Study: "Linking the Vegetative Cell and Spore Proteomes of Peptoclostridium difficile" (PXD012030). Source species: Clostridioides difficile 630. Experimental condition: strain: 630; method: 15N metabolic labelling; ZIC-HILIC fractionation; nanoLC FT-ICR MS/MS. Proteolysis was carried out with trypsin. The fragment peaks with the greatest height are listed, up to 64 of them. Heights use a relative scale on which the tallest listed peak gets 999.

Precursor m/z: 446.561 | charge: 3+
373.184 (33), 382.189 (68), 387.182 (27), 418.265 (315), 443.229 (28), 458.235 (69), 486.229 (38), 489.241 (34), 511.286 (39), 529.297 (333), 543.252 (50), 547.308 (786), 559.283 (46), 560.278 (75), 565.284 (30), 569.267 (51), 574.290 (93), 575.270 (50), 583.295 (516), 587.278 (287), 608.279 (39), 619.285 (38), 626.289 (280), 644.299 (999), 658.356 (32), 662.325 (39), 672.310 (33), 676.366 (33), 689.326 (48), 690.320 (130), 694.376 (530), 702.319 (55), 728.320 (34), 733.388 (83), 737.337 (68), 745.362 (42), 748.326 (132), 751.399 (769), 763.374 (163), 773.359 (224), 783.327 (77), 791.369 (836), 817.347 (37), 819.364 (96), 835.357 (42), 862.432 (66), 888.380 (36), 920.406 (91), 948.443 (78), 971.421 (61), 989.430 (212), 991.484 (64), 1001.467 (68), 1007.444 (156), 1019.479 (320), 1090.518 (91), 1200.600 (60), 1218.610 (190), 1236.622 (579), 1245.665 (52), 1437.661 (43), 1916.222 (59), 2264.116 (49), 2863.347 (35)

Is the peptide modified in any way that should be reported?
No, none to report.

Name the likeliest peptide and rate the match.
TAREEGFESIAK [almost certain]

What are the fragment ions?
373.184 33 unassigned
382.189 68 unassigned
387.182 27 b_7-H2O²⁺
418.265 315 y_4
443.229 28 unassigned
458.235 69 b_4
486.229 38 AREE internal
489.241 34 unassigned
511.286 39 unassigned
529.297 333 y_5-H2O
543.252 50 unassigned
547.308 786 y_5
559.283 46 a_5
560.278 75 unassigned
565.284 30 unassigned
569.267 51 b_5-H2O
574.290 93 y_10-H2O²⁺
575.270 50 unassigned
583.295 516 y_10²⁺
587.278 287 b_5
608.279 39 unassigned
619.285 38 unassigned
626.289 280 b_6-H2O
644.299 999 b_6
658.356 32 unassigned
662.325 39 unassigned
672.310 33 unassigned
676.366 33 y_6-H2O
689.326 48 unassigned
690.320 130 unassigned
694.376 530 y_6
702.319 55 unassigned
728.320 34 unassigned
733.388 83 y_7-H2O
737.337 68 unassigned
745.362 42 unassigned
748.326 132 unassigned
751.399 769 y_7
763.374 163 a_7
773.359 224 b_7-H2O
783.327 77 unassigned
791.369 836 b_7
817.347 37 unassigned
819.364 96 unassigned
835.357 42 unassigned
862.432 66 y_8-H2O
888.380 36 unassigned
920.406 91 b_8
948.443 78 unassigned
971.421 61 unassigned
989.430 212 b_9-H2O
991.484 64 unassigned
1001.467 68 unassigned
1007.444 156 b_9
1019.479 320 unassigned
1090.518 91 unassigned
1200.600 60 unassigned
1218.610 190 y_11-H2O
1236.622 579 y_11
1245.665 52 unassigned
1437.661 43 unassigned
1916.222 59 unassigned
2264.116 49 unassigned
2863.347 35 unassigned

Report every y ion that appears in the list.
y4, y5, y6, y7, y10 and y11.

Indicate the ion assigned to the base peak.
The peak at m/z 644.299 is assigned to b_6, which represents the first 6 residues (TAREEG), charge 1+.

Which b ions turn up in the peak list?
b4, b5, b6, b7, b8 and b9.

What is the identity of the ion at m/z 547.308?
What appears at m/z 547.308 is y_5, namely the last 5 residues (ESIAK), charge 1+.